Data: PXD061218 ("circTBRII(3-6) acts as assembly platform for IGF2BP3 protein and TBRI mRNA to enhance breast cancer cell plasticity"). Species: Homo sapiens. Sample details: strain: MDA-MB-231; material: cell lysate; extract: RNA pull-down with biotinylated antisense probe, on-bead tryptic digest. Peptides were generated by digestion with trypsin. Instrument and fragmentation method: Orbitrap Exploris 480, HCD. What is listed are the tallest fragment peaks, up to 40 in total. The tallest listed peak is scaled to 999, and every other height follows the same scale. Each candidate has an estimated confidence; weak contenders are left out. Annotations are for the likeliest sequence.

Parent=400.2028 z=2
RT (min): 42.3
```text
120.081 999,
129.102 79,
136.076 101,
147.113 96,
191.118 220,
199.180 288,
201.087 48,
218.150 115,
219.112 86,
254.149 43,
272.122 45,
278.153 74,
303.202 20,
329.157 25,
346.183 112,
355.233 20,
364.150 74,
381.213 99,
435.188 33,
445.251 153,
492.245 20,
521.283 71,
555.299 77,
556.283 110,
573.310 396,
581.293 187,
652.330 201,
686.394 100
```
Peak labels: y1 147.113; y2 218.150; y3 381.213; y5 581.293; y6 652.330; b2 219.112; y1-H2O 129.102; y4-H2O 492.245; a2 191.118; internal AE 201.087; internal AAE 272.122; internal AEY 364.150; internal AAEY 435.188; immonium F 120.081; immonium Y 136.076
Match: FAAEYAK
Estimated confidence: almost certain, 99%
Chemical formula: C38H54N8O11 | Bond coverage: 5 of 6 | Protein: Poly [ADP-ribose] polymerase 1 (PARP1, P09874) | Protein positions: 113-119 | Precursor neutral mass: 798.391 Da | Order not shown by the fragments: A3-E4